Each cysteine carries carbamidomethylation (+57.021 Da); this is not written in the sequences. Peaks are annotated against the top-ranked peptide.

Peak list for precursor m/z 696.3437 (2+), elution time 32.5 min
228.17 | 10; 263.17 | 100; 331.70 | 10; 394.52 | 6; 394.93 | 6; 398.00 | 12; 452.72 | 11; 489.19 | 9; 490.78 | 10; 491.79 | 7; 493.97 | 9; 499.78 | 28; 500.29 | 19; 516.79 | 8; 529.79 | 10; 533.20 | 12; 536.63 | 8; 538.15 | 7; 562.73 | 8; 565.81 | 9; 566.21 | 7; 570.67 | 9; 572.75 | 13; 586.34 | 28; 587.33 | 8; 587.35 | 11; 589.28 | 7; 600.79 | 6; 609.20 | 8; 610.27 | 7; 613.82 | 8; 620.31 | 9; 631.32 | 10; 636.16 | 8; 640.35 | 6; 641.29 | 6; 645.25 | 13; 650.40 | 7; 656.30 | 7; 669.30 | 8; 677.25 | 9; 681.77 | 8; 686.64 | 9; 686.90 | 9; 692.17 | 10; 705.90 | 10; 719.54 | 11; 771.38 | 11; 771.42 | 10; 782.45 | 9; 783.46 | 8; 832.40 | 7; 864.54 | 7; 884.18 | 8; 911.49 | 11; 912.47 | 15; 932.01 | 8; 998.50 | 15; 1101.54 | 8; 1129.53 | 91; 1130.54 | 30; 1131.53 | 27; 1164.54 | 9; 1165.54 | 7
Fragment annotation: 263.17 is y2; 610.27 is y5; 1164.54 is y10; 228.17 is b2; 586.34 is b5; 782.45 is b7; 911.49 is b8; 998.50 is b9; 499.78 is b9^2+; 1129.53 is b10; 613.82 is b11^2+; 1101.54 is a10; 587.33 is b5 isotope; 1130.54 is b10 isotope; 1165.54 is y10 isotope
What it could be:
1. NIAMRPVESMPF (near certain, 99%)
Calculated monoisotopic mass: 1390.6737 Da | Intensity explained: 44% | Cleavages seen: 7 of 11 | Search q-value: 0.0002 | Protein match: Vascular endothelial zinc finger 1 (VEZF1, Q14119) | Observed mass: 1390.673 Da

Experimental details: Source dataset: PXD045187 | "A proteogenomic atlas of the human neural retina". Sample source (organism): Homo sapiens. Conditions of this sample: material: neural retina; clinical group: healthy (no visual impairment). The proteins had been digested by chymotrypsin. Run on timsTOF Pro 2. Fragments were measured at unit resolution, so match them within 0.5 m/z.